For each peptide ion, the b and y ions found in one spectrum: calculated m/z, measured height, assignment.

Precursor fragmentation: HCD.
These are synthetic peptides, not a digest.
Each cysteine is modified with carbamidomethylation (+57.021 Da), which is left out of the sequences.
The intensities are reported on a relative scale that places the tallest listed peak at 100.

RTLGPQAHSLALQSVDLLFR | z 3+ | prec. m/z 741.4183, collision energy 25
175.119 6 y1
322.187 6 y2
362.709 2 b7^2+
371.240 2 b3
431.238 28 b8^2+
435.271 5 y3
474.754 49 b9^2+
489.274 2 y8^2+
531.296 38 b10^2+
548.355 14 y4
566.815 100 b11^2+
623.357 53 b12^2+
653.373 4 b6
663.382 13 y5
687.386 46 b13^2+
724.410 15 b7
730.902 17 b14^2+
749.922 8 y13^2+
762.451 14 y6
780.436 6 b15^2+
785.441 2 y14^2+
837.950 17 b16^2+
849.470 35 y15^2+
849.483 35 y7
861.469 5 b8
894.492 7 b17^2+
897.997 4 y16^2+
948.501 2 b9
951.034 6 b18^2+
977.541 33 y8
1090.625 25 y9
1132.622 3 b11
1161.663 20 y10
1245.706 3 b12
1274.747 8 y11
1361.779 9 y12

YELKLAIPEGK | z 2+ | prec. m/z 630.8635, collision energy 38
147.113 6 y1
204.134 42 y2
293.113 48 b2
333.177 7 y3
406.197 6 b3
428.269 5 y8^2+
430.230 100 y4
484.811 3 y9^2+
534.292 2 b4
543.314 9 y5
549.332 1 y10^2+
614.351 11 y6
647.376 7 b5
718.413 9 b6
727.435 16 y7
831.497 5 b7
855.530 7 y8
928.550 1 b8
968.614 4 y9
1057.593 1 b9
1097.656 1 y10

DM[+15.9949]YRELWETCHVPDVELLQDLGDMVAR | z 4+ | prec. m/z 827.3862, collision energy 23
175.119 14 y1
246.156 14 y2
345.224 13 y3
381.202 4 y7^2+
476.265 12 y4
502.745 21 y9^2+
559.287 8 y10^2+
591.292 21 y5
615.829 4 y11^2+
648.313 100 y6
692.965 11 b16^3+
730.659 18 b17^3+
761.397 41 y7
768.354 10 b18^3+
849.382 15 b20^3+
876.424 56 y8
974.422 16 b15^2+
1004.483 41 y9
1038.943 70 b16^2+
1095.485 83 b17^2+
1117.567 13 y10
1152.027 26 b18^2+
1273.570 13 b20^2+

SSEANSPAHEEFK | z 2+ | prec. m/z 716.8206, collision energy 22
147.113 12 y1
175.071 7 b2
294.181 60 y2
304.114 21 b3
375.151 25 b4
423.224 14 y3
489.194 21 b5
529.749 18 y9^2+
552.266 22 y4
565.267 59 y10^2+
576.226 31 b6
629.789 36 y11^2+
643.768 5 b12^2+
673.305 6 y12^2+
689.325 14 y5
744.316 5 b8
760.362 5 y6
857.415 100 y7
881.375 18 b9
944.447 60 y8
1010.417 15 b10
1058.490 53 y9
1129.527 18 y10
1139.460 54 b11
1286.528 17 b12

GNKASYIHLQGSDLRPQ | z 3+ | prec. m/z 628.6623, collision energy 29
147.076 34 y1
172.072 17 b2
244.129 35 y2
300.167 8 b3
371.204 31 b4
436.225 31 b8^2+
513.314 100 y4
575.802 26 y10^2+
715.373 20 y6
734.383 14 b7
757.392 26 y13^2+
772.395 73 y7
792.910 16 y14^2+
871.442 12 b8
900.453 60 y8
1013.537 34 y9
1150.596 12 y10

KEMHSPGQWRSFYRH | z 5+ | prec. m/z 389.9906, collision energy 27
156.077 53 y1
258.145 2 b2
263.626 14 b4^2+
307.142 9 b5^2+
312.178 8 y2
351.179 3 y7^3+
389.185 8 b3
393.865 3 y8^3+
412.872 3 y9^3+
433.225 4 y6^2+
445.223 100 y10^3+
474.234 12 y11^3+
475.241 7 y3
519.920 5 y12^3+
526.265 37 y7^2+
590.294 23 y8^2+
618.805 80 y9^2+
619.298 53 b10^2+
667.331 8 y10^2+
709.342 4 y5
710.847 3 y11^2+

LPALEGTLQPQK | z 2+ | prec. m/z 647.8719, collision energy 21
147.113 7 y1
211.144 14 b2
282.181 25 b3
372.224 54 y3
395.265 17 b4
450.743 1 y8^2+
500.283 12 y4
524.308 26 b5
542.803 5 y10^2+
581.329 4 b6
591.330 100 y11^2+
613.367 6 y5
682.377 6 b7
714.414 6 y6
771.436 40 y7
795.461 9 b8
900.479 39 y8
923.520 36 b9
1013.563 16 y9
1084.600 24 y10
1148.631 7 b11
1181.652 2 y11

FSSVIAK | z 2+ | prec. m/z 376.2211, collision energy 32
147.113 37 y1
218.150 100 y2
235.108 18 b2
322.140 1 b3
331.234 63 y3
421.208 1 b4
430.302 12 y4
517.334 46 y5
604.366 86 y6

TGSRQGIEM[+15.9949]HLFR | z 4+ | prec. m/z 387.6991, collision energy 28
159.076 7 b2
175.119 7 y1
201.608 1 b4^2+
286.669 18 y4^2+
322.187 21 y2
350.690 2 b7^2+
360.187 12 y5^2+
424.708 6 y6^2+
434.896 2 y10^3+
435.271 29 y3
458.559 1 b12^3+
463.907 26 y11^3+
481.250 2 y7^2+
482.914 100 y12^3+
509.761 3 y8^2+
572.330 22 y4
587.290 1 b6
700.374 4 b7
719.366 5 y5
848.408 2 y6

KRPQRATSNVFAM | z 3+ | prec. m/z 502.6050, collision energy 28
150.058 42 y1
221.095 24 y2
285.203 1 b2
368.164 2 y3
463.270 1 b8^2+
520.291 20 b9^2+
569.826 87 b10^2+
643.360 100 b11^2+
678.878 88 b12^2+

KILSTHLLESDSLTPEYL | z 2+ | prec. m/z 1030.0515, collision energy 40
132.102 21 y1
242.186 6 b2
295.165 100 y2
355.270 10 b3
424.208 5 y3
442.302 3 b4
518.313 8 b9^2+
521.261 42 y4
543.350 7 b5
561.830 3 b10^2+
619.343 10 b11^2+
622.308 6 y5
662.859 9 b12^2+
680.409 33 b6
793.493 36 b7
906.577 19 b8
1035.620 14 b9
1122.652 4 b10
1237.679 7 b11
1324.711 7 b12

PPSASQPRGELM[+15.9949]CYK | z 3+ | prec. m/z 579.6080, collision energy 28
147.113 6 y1
195.113 3 b2
282.145 1 b3
310.176 3 y2
353.182 1 b4
411.217 1 b8^2+
470.207 2 y3
504.249 2 b10^2+
560.791 4 b11^2+
568.273 2 b6
585.276 3 y9^2+
634.309 6 b12^2+
649.305 2 y10^2+
692.821 5 y11^2+
714.324 6 b13^2+
728.340 11 y12^2+
730.326 2 y5
771.856 39 y13^2+
795.856 3 b14^2+
820.382 100 y14^2+
916.390 2 y7
1169.544 1 y9

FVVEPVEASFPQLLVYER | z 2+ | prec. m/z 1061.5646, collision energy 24
175.119 10 y1
247.144 38 b2
304.162 6 y2
346.213 35 b3
467.225 36 y3
475.255 52 b4
566.293 18 y4
671.376 16 b6
679.377 13 y5
800.419 20 b7
824.441 73 y14^2+
871.456 19 b8
888.962 22 y15^2+
958.488 10 b9
1017.573 100 y8
1105.556 14 b10
1164.641 30 y9
1251.673 42 y10
1322.710 34 y11
1451.753 30 y12
1550.821 6 y13
1647.874 88 y14
1776.917 12 y15
1875.985 5 y16